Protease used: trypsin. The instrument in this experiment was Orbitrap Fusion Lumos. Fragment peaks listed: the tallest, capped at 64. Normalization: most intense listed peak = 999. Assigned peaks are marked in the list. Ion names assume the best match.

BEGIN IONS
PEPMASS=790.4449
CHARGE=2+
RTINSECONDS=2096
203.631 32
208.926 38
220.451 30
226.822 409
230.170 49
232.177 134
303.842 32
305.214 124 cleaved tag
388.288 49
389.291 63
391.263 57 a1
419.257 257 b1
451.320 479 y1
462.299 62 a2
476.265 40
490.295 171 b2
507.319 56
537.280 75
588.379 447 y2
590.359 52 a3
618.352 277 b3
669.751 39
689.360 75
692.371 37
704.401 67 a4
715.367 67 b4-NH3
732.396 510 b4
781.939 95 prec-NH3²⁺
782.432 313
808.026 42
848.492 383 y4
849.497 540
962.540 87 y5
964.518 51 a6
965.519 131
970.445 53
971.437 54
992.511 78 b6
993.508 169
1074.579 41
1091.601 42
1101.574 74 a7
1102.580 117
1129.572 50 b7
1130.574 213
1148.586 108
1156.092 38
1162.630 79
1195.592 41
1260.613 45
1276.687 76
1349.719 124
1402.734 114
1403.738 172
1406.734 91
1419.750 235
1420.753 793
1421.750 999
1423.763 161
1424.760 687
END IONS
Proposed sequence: [TMTpro]-NAQNPYHK[TMTpro] 99%
PTMs: a TMTpro tag on the N-terminus and a TMTpro tag on K8 | Molecular formula: C58[13C]14H112N16[15N]4O19 | Calculated monoisotopic mass: 1578.8764 Da | Precursor error: -0.7 ppm | Matched intensity: 34% | Cleavages seen: 6 of 7 | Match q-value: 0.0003